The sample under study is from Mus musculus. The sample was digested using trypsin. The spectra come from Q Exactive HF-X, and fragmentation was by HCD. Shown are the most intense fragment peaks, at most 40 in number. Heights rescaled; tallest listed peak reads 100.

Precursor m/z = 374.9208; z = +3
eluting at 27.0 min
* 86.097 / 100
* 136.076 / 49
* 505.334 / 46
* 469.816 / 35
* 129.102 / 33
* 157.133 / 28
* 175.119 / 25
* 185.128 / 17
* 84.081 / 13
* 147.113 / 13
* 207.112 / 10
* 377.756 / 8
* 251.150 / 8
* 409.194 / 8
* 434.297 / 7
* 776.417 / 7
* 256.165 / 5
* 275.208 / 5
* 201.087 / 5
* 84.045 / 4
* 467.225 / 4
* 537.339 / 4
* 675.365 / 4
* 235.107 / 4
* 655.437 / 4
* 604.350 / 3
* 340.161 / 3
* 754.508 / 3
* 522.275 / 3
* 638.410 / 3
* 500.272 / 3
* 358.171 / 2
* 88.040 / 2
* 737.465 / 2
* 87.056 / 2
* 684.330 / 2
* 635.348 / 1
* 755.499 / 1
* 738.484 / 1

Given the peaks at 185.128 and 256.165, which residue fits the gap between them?
The difference is 71.037, which corresponds to alanine (A), residue mass 71.037.

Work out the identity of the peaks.
y1 +R = 175.119, y5 = 655.437, y6 +V = 754.508, y6 2+ = 377.756, y7 2+ +I = 434.297, y8 2+ +A = 469.816, y9 2+ +A = 505.334, b2 +IA = 185.128, b3 +A = 256.165, y5-NH3 = 638.410, a2 = 157.133, Imm-K-NH3 = 84.081, Imm-L/I = 86.097

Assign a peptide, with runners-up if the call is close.
IAAIVVKRPR (99%)

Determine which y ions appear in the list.
y1, y5, y6, y7, y8 and y9.